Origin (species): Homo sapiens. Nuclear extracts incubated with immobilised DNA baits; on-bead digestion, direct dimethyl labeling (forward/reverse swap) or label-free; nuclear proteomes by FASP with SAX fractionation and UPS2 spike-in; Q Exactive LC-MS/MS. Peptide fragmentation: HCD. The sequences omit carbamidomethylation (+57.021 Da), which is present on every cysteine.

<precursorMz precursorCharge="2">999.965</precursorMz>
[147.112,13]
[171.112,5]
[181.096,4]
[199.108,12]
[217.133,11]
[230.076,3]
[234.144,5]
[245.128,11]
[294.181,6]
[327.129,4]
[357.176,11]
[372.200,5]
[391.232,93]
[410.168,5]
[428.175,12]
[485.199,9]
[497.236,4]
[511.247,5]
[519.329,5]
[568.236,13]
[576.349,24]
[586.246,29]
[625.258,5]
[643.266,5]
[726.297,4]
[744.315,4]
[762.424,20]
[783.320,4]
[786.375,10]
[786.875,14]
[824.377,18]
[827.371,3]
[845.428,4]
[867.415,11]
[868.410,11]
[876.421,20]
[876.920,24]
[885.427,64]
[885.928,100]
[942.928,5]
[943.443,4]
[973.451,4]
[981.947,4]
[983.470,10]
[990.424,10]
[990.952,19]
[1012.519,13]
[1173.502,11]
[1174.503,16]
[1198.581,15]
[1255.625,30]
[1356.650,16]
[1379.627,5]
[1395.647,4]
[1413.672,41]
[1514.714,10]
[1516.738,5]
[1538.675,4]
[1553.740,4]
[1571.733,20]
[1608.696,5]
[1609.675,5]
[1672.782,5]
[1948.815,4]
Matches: {"GGDPTGTGTGGESYWGKPFK": 0.99}
Formula: C89H127N23O30; Calculated mass: 1997.9119 Da; Matched intensity: 84%; Backbone bonds with an ion: 16 of 19; From protein: RING-type E3 ubiquitin-protein ligase PPIL2 (PPIL2, Q13356); Neutral mass: 1997.915 Da; Residues the ladder does not order: G11-E12, S13-Y14
Peaks accounted for:
- y1, 147.112
- internal PT-CO, 171.112
- internal PT-H2O, 181.096
- internal PT, 199.108
- internal PF-CO, 217.133
- b3, 230.076
- internal PF, 245.128
- y2, 294.181
- b4, 327.129
- internal PTGT, 357.176
- internal WGK, 372.200
- y3, 391.232
- b5-H2O, 410.168
- b5, 428.175
- b6, 485.199
- y4, 519.329
- b7-H2O, 568.236
- y5, 576.349
- b7, 586.246
- b8-H2O, 625.258
- b8, 643.266
- b9-H2O, 726.297
- b9, 744.315
- y6, 762.424
- b10-H2O, 783.320
- y15 2+, 786.375
- y15 2+ 13C, 786.875
- y17-H2O 2+, 876.421
- y17-NH3 2+, 876.920
- y17 2+, 885.427
- y17 2+ 13C, 885.928
- y18 2+, 942.928
- precursor-H2O 2+, 990.952
- y8, 1012.519
- y10, 1198.581
- y11, 1255.625
- y12, 1356.650
- y13-H2O, 1395.647
- y13, 1413.672
- y14, 1514.714
- y15-H2O, 1553.740
- y15, 1571.733
- b17, 1608.696
- y16, 1672.782